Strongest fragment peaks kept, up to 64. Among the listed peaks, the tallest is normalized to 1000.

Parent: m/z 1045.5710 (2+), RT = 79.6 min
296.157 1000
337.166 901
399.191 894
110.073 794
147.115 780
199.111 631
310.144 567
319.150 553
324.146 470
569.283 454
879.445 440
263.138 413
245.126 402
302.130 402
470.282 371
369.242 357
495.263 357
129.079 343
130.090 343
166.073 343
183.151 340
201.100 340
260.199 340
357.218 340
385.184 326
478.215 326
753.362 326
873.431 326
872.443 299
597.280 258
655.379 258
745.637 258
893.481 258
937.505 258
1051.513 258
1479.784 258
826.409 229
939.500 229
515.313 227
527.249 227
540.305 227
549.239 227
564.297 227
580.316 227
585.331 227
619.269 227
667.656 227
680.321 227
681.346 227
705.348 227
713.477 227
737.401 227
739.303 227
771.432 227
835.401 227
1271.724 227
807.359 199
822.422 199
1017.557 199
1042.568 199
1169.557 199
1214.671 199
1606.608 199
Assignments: 110.073 imm H | 130.090 y1-NH3 | 147.115 y1 | 260.199 y2 | 319.150 b3-H2O | 337.166 b3 | 357.218 int LSVG | 399.191 int PTEA | 705.348 b6-H2O | 822.422 b7 | 879.445 b8 | 937.505 y18-NH3^2+
Match: AQHWLSVGAQPTEAVAALLK
Match confidence: fairly confident
Close rivals: none
PTMs: none | Elemental formula: C95H152N26O27 | Calculated monoisotopic mass: 2089.1320 Da | Matched intensity: 28% | Backbone bonds with an ion: 5 of 19 | Protein match: Small ribosomal subunit protein bS16 (rpsP, Q8NNX3) | Position in protein: 56-75 | Protein's organism: Corynebacterium glutamicum | Observed mass: 2089.127 Da

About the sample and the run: This one is from Corynebacterium glutamicum ATCC 13032. Recorded for this sample: strain: ATCC 13032; genotype: wild type; material: cells; medium: glucose minimal medium; time: late exponential phase; treatment: regular iron; dose: 36 µM iron. Peptides were produced with trypsin as the protease. MS used: TripleTOF 6600.